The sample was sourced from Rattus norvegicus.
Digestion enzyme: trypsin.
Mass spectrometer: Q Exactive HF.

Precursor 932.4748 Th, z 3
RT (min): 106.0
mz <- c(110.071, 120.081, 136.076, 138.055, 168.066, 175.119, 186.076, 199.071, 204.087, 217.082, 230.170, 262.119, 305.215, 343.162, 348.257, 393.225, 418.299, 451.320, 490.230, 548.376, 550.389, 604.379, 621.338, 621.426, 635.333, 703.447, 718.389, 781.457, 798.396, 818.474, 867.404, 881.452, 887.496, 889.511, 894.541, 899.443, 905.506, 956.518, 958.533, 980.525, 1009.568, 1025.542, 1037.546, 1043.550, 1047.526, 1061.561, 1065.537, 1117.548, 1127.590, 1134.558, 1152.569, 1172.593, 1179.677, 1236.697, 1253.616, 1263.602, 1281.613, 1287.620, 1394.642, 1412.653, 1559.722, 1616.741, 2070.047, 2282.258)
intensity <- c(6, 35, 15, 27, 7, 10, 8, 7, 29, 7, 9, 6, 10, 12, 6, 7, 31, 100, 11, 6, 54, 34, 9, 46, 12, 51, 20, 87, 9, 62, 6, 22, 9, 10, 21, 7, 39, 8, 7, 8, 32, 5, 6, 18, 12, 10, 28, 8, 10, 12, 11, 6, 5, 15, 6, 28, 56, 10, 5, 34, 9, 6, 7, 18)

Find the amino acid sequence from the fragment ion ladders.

Precursor (3+) at m/z 932.4748: neutral mass 2794.403 Da.

y ladder from the C-terminus, baseline water + proton = 19.018:
y1 451.320: +432.302 = K(+304.21)
y2 550.389: +99.069 = V
y3 621.426: +71.037 = A
y4 781.457: +160.031 = C(+57.02)
y5 894.541: +113.084 = L/I
y6 1009.568: +115.027 = D
y8 1179.677: +170.109 = a gap that could be A + V, or G + L/I
y9 1236.697: +57.020 = G
From the final y ion to the full peptide (MH+): 1558.71 = an unresolved gap

b ions, from the N-terminus, starting at a proton (1.007):
b1 418.299: +417.292 = L/I with the terminal +304.21
b2 604.379: +186.080 = W
b3 703.447: +99.068 = V
b4 818.474: +115.027 = D
b5 905.506: +87.032 = S
b6 1065.537: +160.031 = C(+57.02)
b7 1152.569: +87.032 = S
b8 1281.613: +129.044 = E
b9 1412.653: +131.040 = M
b10 1559.722: +147.069 = F
b11 1616.741: +57.019 = G

From these steps alone: [+304.2071]-LWVDSC[+57.0215]SEMFG[gap 170.109]DLC[+57.0215]AVK[+304.2071]. Read L as L or I.

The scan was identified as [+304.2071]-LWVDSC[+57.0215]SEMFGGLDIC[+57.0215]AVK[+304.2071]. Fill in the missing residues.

The gap of 170.109 is GL, calculated 170.106.
Its calculated mass is 2794.399 Da, and the precursor gives 2794.403.

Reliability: very strong
Assigned peaks: y1 451.320, y4 781.457, b4 818.474, b8 1281.613, y2 550.389, b3 703.447, y3 621.426, b5 905.506, Imm-F 120.081, b9 1412.653, b2 604.379, y6 1009.568, b1 418.299, b6 1065.537, b8-H2O 1263.602, y5 894.541, y9 1236.697, b7-H2O 1134.558, int(GGLD) 343.162, b6-H2O 1047.526, b7 1152.569, intact tag 305.215, b5-H2O 887.496, b10 1559.722, int(SE-H2O) 199.071, int(SE) 217.082, int(FGG) 262.119, a8 1253.616, b11 1616.741, a6 1037.546, y8 1179.677, b9-H2O 1394.642